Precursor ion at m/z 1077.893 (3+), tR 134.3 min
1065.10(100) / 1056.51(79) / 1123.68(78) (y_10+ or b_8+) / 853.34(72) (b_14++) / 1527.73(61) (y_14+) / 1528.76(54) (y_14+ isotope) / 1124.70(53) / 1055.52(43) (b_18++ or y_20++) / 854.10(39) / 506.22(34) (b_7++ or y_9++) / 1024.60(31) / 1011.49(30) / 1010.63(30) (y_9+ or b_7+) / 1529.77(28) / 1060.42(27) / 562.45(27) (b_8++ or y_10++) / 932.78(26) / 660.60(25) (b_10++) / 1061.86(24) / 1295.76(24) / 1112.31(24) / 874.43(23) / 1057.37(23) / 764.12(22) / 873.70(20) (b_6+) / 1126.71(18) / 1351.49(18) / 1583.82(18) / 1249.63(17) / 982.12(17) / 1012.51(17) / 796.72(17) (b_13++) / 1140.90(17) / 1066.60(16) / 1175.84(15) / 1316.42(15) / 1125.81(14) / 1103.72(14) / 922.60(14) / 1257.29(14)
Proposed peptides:
1. [+229.1629]-VVTSEQHIPVSANLPSGYLGYQELGMGR - probable
Formula: C140[13C]4H228N37[15N]O44S | Share of listed intensity explained: 37% | Bond coverage: 4 of 27 | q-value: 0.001 | Taxon: Homo sapiens | Measured neutral mass: 3230.657 Da

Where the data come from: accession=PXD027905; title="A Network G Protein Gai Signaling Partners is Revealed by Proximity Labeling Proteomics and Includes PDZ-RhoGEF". The analysed material came from Homo sapiens. Cleavage enzyme: trypsin. How were the spectra acquired? On Orbitrap Fusion, using CID. Fragment masses are of low resolution, good to about 0.5 m/z.